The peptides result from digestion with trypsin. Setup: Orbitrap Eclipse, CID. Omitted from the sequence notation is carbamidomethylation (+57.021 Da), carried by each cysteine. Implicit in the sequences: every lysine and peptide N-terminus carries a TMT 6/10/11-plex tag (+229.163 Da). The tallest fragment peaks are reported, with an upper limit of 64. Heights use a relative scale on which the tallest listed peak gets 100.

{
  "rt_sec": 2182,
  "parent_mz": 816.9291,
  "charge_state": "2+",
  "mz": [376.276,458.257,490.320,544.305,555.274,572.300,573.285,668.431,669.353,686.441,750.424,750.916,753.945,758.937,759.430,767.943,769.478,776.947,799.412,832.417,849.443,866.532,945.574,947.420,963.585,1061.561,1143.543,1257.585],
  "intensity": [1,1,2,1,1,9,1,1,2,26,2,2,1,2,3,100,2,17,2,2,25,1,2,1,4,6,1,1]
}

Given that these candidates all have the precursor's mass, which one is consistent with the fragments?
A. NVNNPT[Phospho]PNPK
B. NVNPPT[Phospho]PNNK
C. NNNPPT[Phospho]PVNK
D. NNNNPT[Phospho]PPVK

Chosen: C (NNNPPT[Phospho]PVNK).

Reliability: 0.99
Annotation: 376.276 y1 | 458.257 b2 | 490.320 y2 | 544.305 a3 | 555.274 b3-NH3 | 572.300 b3 | 668.431 y4-H2O | 669.353 b4 | 686.441 y4 | 767.943 precursor-H3PO4 2+ | 769.478 y5-H3PO4 | 849.443 b6-H3PO4 | 866.532 y6-H3PO4 | 947.420 b6 | 963.585 y7-H3PO4 | 1061.561 y7 | 1143.543 b8 | 1257.585 b9